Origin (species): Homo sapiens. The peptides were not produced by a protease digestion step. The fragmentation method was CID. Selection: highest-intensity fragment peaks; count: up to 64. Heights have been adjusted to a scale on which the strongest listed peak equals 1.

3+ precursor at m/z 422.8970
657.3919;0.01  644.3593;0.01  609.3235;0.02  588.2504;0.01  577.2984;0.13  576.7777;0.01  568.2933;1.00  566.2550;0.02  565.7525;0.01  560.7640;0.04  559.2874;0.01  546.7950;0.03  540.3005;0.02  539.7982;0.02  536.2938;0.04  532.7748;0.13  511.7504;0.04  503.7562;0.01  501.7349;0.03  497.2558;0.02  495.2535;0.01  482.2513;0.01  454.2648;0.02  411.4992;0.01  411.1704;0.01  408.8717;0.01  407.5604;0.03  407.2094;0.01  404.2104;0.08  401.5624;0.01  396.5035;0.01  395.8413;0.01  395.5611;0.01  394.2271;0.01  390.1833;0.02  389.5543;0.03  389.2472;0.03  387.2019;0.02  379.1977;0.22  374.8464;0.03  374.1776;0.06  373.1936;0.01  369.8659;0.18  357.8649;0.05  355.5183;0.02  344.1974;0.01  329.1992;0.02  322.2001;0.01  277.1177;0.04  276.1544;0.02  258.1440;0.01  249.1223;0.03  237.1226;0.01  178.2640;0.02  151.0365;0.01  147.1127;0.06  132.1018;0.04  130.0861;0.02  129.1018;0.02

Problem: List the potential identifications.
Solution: IPKDYKTM(+15.99)AAL
Match confidence: 99%

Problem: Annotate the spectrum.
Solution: y1 at 132.1018, parent-CH4SO+++ at 401.5624, y7++ at 407.2094, b4 at 454.2648, b8++ at 497.2558, b9++ at 532.7748, b10-H2O++ at 559.2874, b10++ at 568.2933, y10++ at 577.2984

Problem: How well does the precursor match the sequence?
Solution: The computed m/z is 422.8969; the error is therefore +0.2 ppm.

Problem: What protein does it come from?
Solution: cAMP-dependent protein kinase type I-alpha regulatory subunit (PRKAR1A, P10644), residues 118 to 128.

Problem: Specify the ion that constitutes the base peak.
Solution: The peak at m/z 568.2933 is b10++: the first 10 residues (IPKDYKTMAA), charge 2+.

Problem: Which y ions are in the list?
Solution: y1, y7 and y10.